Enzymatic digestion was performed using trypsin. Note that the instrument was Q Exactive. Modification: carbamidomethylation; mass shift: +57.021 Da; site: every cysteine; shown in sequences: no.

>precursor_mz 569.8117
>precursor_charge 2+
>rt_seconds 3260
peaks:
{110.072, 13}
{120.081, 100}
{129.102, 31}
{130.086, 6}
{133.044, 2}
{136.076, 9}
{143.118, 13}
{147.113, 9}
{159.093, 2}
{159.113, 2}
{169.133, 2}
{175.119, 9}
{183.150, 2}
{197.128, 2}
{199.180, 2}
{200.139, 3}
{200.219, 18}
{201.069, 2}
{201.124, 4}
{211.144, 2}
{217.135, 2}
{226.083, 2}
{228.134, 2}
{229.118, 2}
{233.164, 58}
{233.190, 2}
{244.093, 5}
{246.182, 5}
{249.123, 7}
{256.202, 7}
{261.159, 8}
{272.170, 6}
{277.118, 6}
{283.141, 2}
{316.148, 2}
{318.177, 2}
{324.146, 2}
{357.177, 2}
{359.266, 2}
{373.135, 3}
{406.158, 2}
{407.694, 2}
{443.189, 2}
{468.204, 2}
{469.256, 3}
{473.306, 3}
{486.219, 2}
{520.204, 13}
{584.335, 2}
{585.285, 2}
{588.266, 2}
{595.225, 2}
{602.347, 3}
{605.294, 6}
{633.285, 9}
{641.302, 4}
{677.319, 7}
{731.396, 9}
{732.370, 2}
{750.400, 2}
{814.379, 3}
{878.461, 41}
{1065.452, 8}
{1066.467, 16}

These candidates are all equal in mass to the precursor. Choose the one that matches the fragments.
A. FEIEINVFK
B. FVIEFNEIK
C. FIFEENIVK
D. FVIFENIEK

C, which is FIFEENIVK.

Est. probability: 99%
Ion assignments: F immonium = 120.081 | y1-H2O = 129.102 | y1-NH3 = 130.086 | y1 = 147.113 | internal-NI-CO = 200.139 | internal-EN-H2O = 226.083 | internal-NI = 228.134 | a2 = 233.164 | internal-EN = 244.093 | y2 = 246.182 | internal-FE-CO = 249.123 | b2 = 261.159 | internal-FE = 277.118 | internal-ENI = 357.177 | y3 = 359.266 | internal-EEN = 373.135 | internal-FEE = 406.158 | y4 = 473.306 | internal-EENI = 486.219 | internal-FEEN = 520.204 | y5-H2O = 584.335 | y5 = 602.347 | y6 = 731.396 | y7 = 878.461